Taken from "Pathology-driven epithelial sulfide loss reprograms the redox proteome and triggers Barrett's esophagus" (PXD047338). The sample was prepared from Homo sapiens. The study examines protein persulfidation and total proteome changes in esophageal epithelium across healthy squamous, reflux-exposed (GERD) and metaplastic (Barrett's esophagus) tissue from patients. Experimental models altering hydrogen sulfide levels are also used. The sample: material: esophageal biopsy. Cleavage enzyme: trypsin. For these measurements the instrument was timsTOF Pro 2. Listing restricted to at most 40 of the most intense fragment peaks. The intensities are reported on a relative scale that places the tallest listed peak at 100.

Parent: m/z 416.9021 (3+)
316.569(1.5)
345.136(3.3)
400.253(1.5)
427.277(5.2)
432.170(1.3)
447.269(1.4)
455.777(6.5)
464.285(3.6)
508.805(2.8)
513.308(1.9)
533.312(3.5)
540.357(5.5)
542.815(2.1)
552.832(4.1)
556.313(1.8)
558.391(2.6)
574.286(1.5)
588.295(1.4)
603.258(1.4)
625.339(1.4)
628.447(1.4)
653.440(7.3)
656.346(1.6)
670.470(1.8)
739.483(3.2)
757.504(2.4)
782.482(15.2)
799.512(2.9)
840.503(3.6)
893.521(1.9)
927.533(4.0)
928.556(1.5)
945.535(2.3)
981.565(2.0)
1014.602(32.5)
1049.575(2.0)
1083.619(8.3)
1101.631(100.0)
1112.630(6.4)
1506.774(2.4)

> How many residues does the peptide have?
10 residues in total.

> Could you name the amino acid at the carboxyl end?
R = arginine.

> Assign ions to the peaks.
{"1101.631": "y9", "1014.602": "y8", "782.482": "y6-NH3", "1083.619": "y9-H2O", "653.440": "y5-NH3", "455.777": "y7-NH3++", "540.357": "y4-NH3", "427.277": "y3-NH3", "464.285": "y7++", "799.512": "y6", "670.470": "y5", "432.170": "internal SSQE"}

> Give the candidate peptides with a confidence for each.
FSSQELILRR - very strong, 99%

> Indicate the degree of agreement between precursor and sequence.
The expected m/z is 416.9068, making the error -11.3 ppm.

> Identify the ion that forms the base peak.
Peak m/z 1101.631 -> y9: the last 9 residues (SSQELILRR), charge 1+.

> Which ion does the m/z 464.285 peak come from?
m/z: 464.285 | Ion: y7++ | Description: the last 7 residues (QELILRR), charge 2+

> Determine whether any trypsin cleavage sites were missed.
No cut occurred after R9, so the count is 1.